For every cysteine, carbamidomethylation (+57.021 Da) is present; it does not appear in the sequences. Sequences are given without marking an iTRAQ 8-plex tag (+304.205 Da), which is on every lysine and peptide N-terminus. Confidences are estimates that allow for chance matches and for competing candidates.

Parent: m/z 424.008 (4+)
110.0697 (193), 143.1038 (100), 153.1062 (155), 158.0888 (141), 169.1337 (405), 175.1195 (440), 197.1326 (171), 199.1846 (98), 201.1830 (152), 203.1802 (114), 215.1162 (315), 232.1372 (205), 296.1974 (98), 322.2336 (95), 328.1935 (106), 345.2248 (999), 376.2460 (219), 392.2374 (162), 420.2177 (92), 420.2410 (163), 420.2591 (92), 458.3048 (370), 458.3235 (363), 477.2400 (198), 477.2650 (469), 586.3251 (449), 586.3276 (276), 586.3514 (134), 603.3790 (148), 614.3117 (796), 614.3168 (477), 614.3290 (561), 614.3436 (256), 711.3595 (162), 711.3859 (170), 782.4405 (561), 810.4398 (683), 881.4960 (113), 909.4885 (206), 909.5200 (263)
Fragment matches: 175.1195 is y1 +R, 232.1372 is y2 +G, 345.2248 is y3 +I, 458.3048 is y4 +L, 420.2410 is b1 +D, 477.2650 is b2 +G, 614.3168 is b3 +H, 711.3859 is b4 +P, 810.4398 is b5 +V, 909.5200 is b6 +V, 215.1162 is y2-17, 328.1935 is y3-17, 392.2374 is a1, 586.3251 is a3, 296.1974 is internal PVV, 110.0697 is immonium H
Candidate peptides:
1) DGHPVVVNILIGR (0.99)
Mods: only the fixed ones | Formula: C69[13C]7H129N22[15N]O20 | Share of listed intensity explained: 50% | Cleavages seen: 10 of 12 | Source protein: 2-hydroxyacyl-CoA lyase 2 (ILVBL, A0ABI7ZVR3) | Position in protein: 670-682 | Species: Felis catus | Residues the ladder does not order: V7-I9

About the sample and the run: The sample material stems from Felis catus. Experimental condition: time: 7 days post-infection. Enzyme used for proteolysis: trypsin. Instrument used: TripleTOF 5600.